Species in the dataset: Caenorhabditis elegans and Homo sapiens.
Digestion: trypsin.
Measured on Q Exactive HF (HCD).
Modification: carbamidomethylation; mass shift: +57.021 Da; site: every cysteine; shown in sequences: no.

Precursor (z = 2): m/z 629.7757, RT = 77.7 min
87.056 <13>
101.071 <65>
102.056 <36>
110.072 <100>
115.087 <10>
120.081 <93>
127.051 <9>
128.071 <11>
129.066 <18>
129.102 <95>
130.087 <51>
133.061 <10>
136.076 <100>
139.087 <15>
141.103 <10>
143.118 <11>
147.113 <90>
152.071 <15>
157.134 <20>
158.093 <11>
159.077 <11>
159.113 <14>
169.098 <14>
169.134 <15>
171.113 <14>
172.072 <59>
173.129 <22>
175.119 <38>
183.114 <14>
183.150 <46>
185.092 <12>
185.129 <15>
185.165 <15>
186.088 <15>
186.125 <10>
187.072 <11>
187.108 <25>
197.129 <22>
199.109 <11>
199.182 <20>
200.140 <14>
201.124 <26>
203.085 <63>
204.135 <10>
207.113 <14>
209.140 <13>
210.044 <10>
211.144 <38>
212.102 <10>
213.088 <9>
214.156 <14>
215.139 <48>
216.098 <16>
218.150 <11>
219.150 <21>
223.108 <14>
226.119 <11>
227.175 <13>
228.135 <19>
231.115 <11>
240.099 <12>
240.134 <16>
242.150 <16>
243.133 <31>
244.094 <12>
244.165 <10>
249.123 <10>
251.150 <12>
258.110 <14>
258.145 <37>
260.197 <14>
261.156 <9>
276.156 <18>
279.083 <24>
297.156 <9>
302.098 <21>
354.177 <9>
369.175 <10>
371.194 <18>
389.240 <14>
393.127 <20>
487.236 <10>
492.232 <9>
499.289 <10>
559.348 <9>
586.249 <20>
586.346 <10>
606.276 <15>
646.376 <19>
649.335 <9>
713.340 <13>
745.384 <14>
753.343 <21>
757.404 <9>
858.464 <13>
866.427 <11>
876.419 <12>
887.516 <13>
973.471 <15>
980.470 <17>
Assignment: M[+15.9949]MNLFNSEEK
P(correct): 65%
Other contenders: MM[+15.9949]NLFNSEEK (30%)
Species: Caenorhabditis elegans
Precursor neutral mass: 1257.537 Da
Assigned peaks for the leading candidate:
129.102	y1-H2O
120.081	immonium F
147.113	y1
130.087	y1-NH3
258.145	y2-H2O
102.056	immonium E
279.083	b2
753.343	y6
393.127	b3
276.156	y2
980.470	y8
606.276	y5
87.056	immonium N
866.427	y7
492.232	y4